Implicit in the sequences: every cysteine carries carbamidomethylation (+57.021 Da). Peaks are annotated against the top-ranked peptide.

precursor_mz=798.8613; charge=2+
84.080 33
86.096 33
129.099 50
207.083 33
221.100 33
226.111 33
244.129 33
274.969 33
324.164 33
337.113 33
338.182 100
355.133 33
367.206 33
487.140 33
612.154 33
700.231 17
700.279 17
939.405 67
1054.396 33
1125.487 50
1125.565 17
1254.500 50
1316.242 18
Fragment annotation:
mz,ion
84.080,immonium K-NH3
86.096,immonium L/I
226.111,b2-H2O
244.129,b2
338.182,y2
939.405,y8
1125.487,y10
1254.500,y11
Suggested sequence: DKVEADGSINDDYR
Certainty: 90%
Formula: C65H101N19O28 | Matched intensity: 47% | Cleavages seen: 5 of 13 | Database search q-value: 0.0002 | Residues the ladder does not order: D1-K2, A5-D6, G7-D12, Y13-R14

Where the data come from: Phosphoproteomic-style LC-MS/MS runs of what is probably Klebsiella pneumoniae, with peptides enriched by hydroxy acid-modified metal oxide chromatography (HAMMOC). Runs include enriched samples, a precipitate fraction and a magA-labelled sample set, each in duplicate. The sample was digested using trypsin.